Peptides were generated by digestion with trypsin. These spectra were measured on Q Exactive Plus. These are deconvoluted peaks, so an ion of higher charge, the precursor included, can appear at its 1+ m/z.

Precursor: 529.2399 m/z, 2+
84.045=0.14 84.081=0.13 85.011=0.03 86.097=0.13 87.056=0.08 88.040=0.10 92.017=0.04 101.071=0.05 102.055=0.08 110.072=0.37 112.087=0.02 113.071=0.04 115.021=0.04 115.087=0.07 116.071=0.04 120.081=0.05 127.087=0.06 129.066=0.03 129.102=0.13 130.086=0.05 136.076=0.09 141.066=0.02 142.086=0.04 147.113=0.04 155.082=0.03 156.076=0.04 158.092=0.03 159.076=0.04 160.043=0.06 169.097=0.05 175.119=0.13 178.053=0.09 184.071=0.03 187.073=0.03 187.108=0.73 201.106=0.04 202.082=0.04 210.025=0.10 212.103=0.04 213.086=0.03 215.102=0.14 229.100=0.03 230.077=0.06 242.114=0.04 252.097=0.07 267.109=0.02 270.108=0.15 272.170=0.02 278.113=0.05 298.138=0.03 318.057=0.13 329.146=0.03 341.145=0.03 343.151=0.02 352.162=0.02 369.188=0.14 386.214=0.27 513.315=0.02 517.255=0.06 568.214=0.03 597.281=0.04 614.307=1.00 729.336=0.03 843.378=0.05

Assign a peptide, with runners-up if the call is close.
1. DVNDPMPNR - near certain

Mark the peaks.
175.119 y1, 386.214 y3, 517.255 y4, 614.307 y5, 729.336 y6, 843.378 y7, 215.102 b2, 329.146 b3, 158.092 y1-NH3, 369.188 y3-NH3, 597.281 y5-NH3, 88.040 a1, 187.108 a2, 201.106 PM-CO internal, 202.082 ND-CO internal, 212.103 PN internal, 213.086 DP internal, 229.100 PM internal, 230.077 ND internal, 87.056 immonium N, 112.087 immonium R-NH3

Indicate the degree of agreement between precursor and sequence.
Computed m/z 529.2402, giving -0.6 ppm error.

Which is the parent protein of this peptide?
N-acetylgalactosaminyltransferase 7 (GALNT7, Q86SF2), residues 46 to 54.

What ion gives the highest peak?
m/z 614.307 is y5: the last 5 residues (PMPNR), charge 1+.